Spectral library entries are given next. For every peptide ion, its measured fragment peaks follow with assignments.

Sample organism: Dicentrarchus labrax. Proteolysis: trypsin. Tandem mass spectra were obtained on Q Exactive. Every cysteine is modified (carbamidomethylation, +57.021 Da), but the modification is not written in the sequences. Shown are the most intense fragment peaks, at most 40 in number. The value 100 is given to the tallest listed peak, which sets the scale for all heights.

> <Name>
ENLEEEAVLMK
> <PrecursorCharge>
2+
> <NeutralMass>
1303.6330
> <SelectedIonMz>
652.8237
|Peak m/z|rel. int.|Ion|
|:---|:---|:---|
|102.055|65|a1|
|129.102|42|y1-H2O|
|130.086|31|y1-NH3|
|143.118|26|AV-CO internal|
|147.113|78|y1|
|171.113|16|AV internal|
|181.061|19||
|199.071|29||
|209.056|21||
|215.139|18|LE-CO internal|
|226.082|100|b2-H2O|
|227.066|15|b2-NH3|
|241.082|19|EE-H2O internal|
|243.134|24|LE internal|
|244.093|96|b2|
|244.165|39||
|259.092|29|EE internal|
|278.153|66|y2|
|294.145|81||
|311.171|41||
|326.171|22||
|330.129|24|EEA internal|
|331.169|16||
|339.166|51|b3-H2O|
|357.177|18|b3|
|391.237|91|y3|
|411.187|16||
|423.187|18||
|441.161|16||
|490.306|27|y4|
|542.282|17||
|558.240|20||
|561.343|45|y5|
|624.419|21||
|690.385|41|y6|
|801.417|19|y7-H2O|
|819.427|91|y7|
|930.460|24|y8-H2O|
|948.469|73|y8|
|1061.556|18|y9|
END
How sure: very high, 99%

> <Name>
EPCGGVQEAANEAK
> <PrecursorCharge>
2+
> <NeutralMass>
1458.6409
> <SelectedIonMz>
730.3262
|Peak m/z|rel. int.|Ion|
|:---|:---|:---|
|110.681|21||
|117.088|16||
|129.102|33|y1-H2O|
|130.840|16||
|133.043|38|immonium C(cam)|
|142.081|17||
|147.112|17|y1|
|149.302|18||
|154.581|16||
|181.097|24||
|209.091|29|b2-H2O|
|218.060|18|CG internal|
|218.150|34|y2|
|247.479|17||
|275.080|39|CGG internal|
|276.918|18||
|278.113|23||
|329.181|19|y3-H2O|
|335.134|18||
|369.122|53|b3-H2O|
|392.155|21||
|426.144|24|b4-H2O|
|442.730|18||
|455.171|31||
|461.236|32|y4|
|483.165|100|b5-H2O|
|532.272|31|y5|
|555.247|22||
|603.309|39|y6|
|614.729|19||
|732.350|55|y7|
|734.526|19||
|787.077|24||
|843.382|53|y8-NH3|
|860.409|36|y8|
|1016.492|19|y10|
|1066.811|23||
|1073.519|39|y11|
|1379.822|19||
|1391.286|22||
END
How sure: very high, 99%

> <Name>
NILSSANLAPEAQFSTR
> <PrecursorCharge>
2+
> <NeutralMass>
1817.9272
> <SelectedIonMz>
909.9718
|Peak m/z|rel. int.|Ion|
|:---|:---|:---|
|129.102|4||
|136.076|4||
|141.102|3||
|175.119|6|y1|
|183.113|5||
|200.139|46|a2|
|227.176|3|IL internal|
|228.134|38|b2|
|242.150|4||
|254.149|3||
|341.218|17|b3|
|363.199|5|y3|
|428.250|3|b4|
|438.198|4||
|455.223|4||
|456.209|4||
|473.233|3||
|568.309|4|b6-H2O|
|586.320|4|b6|
|604.291|3||
|638.328|4|y5|
|665.325|3||
|683.336|3|b7-NH3|
|700.364|4|b7|
|709.360|11|y6|
|813.450|3|b8|
|918.437|5|y8-NH3|
|935.457|100|y8|
|1006.494|66|y9|
|1119.579|15|y10|
|1151.612|17||
|1216.599|3|y11-NH3|
|1233.620|29|y11|
|1252.658|4||
|1304.667|12|y12|
|1391.691|11|y13|
|1461.710|3||
|1478.718|21|y14|
|1591.810|5|y15|
|1592.807|5|y15+i|
END
How sure: very high, 99%